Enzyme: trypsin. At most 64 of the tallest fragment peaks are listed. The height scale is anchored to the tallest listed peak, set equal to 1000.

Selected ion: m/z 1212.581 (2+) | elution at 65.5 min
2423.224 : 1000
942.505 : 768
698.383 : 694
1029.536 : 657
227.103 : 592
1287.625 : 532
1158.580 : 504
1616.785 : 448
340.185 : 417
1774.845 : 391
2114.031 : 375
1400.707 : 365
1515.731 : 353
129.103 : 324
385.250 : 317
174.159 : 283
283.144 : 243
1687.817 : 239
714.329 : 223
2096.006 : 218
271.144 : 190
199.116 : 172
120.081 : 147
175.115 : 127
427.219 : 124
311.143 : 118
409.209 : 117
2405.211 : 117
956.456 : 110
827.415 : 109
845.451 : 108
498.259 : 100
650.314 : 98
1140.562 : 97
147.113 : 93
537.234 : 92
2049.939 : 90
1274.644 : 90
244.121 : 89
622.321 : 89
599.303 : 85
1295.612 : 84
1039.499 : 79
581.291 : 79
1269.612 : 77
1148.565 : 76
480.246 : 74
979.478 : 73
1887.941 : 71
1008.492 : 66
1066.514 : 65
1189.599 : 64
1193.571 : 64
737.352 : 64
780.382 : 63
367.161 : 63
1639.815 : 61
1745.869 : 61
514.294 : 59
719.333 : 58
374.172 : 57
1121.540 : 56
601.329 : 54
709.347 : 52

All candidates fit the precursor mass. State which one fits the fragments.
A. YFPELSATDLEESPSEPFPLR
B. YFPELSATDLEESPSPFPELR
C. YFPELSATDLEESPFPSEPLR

Best fit: C
Matching the b and y ions to the spectrum gives 17 for A, 17 for B and 19 for C.

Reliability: 99%
Ions assigned:
* 514.294 = y4
* 601.329 = y5
* 698.383 = y6
* 845.451 = y7
* 942.505 = y8
* 1029.536 = y9
* 1158.580 = y10
* 1287.625 = y11
* 1400.707 = y12
* 1515.731 = y13
* 1616.785 = y14
* 1687.817 = y15
* 1774.845 = y16
* 1887.941 = y17
* 2114.031 = y19
* 311.143 = b2
* 537.234 = b4
* 650.314 = b5
* 737.352 = b6
* 1140.562 = y10-18
* 1269.612 = y11-18
* 2096.006 = y19-18
* 719.333 = b6-18
* 283.144 = a2
* 622.321 = a5
* 227.103 = internal PE
* 340.185 = internal PEL
* 374.172 = internal FPE
* 427.219 = internal PELS
* 498.259 = internal PELSA
* 599.303 = internal PELSAT
* 120.081 = immonium F